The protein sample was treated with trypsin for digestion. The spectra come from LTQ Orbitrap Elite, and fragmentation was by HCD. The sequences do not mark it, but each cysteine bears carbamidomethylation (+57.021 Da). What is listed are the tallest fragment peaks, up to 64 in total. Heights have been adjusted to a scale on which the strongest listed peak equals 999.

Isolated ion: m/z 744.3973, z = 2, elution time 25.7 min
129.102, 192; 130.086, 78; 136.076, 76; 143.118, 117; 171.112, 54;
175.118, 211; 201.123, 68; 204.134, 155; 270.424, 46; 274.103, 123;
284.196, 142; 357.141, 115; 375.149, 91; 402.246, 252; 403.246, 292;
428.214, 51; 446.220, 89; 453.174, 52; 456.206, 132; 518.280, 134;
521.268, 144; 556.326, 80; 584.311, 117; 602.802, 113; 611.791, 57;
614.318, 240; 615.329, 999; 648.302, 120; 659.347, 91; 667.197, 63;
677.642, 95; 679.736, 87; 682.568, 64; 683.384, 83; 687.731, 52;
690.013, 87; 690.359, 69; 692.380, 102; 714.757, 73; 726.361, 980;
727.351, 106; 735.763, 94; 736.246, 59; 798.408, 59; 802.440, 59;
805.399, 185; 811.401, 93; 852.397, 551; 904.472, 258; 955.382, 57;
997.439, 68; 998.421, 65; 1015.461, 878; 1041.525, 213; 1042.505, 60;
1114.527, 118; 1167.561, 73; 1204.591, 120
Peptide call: GIIYHVDATQSVGK - 99%
PTMs: none
Chemical formula: C66H106N18O21
Error: +1.4 ppm
Bond coverage: 7 of 13
Precursor neutral mass: 1486.780 Da
Order not shown by the fragments: G1-I2, A8-V12, G13-K14
Assigned peaks: 204.134 y2 +GK; 805.399 y8; 904.472 y9 +V; 1041.525 y10 +H; 521.268 y10^2; 1204.591 y11 +Y; 602.802 y11^2; 659.347 y12^2 +I; 171.112 b2 +GI; 284.196 b3 +I; 584.311 b5 +YH; 683.384 b6 +V; 798.408 b7 +D; 129.102 y1-18; 130.086 y1-17; 1167.561 b11-18; 143.118 a2; 556.326 a5; 136.076 immonium Y